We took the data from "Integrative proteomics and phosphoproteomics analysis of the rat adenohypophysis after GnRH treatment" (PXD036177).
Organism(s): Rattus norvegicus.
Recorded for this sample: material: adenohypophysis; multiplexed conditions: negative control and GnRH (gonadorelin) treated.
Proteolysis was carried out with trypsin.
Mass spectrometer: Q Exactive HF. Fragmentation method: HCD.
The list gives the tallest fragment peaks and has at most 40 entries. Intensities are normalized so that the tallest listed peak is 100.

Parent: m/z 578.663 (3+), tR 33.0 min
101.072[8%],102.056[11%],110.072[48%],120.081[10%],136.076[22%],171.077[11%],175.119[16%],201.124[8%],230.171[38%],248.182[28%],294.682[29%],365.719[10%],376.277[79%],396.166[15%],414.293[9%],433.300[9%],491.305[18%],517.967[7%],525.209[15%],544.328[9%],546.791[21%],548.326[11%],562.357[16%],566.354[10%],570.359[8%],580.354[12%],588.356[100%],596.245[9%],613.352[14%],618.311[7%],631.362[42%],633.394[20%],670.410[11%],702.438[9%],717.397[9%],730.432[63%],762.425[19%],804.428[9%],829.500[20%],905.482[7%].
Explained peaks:
376.28  y1 +K(+229.16)
491.31  y2 +D
588.36  y3 +P
294.68  y3++
717.40  y4 +E
804.43  y5 +S
905.48  y6 +T
544.33  b3 +(+229.16)-SLN
631.36  b4 +S
730.43  b5 +V
829.50  b6 +V
613.35  b4-H2O
702.44  a5
201.12  VT internal
102.06  immonium E
230.17  cleaved tag
Peptide matches:
* (+229.16)-SLNSVVTSEPDK(+229.16), 99%
Chemical formula: C69[13C]8H130N16[15N]2O26; Bonds covered: 9 of 11; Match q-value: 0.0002; From protein: Copper-transporting ATPase 1 (Atp7a, P70705); Location: 1465-1476; Neutral mass: 1732.967 Da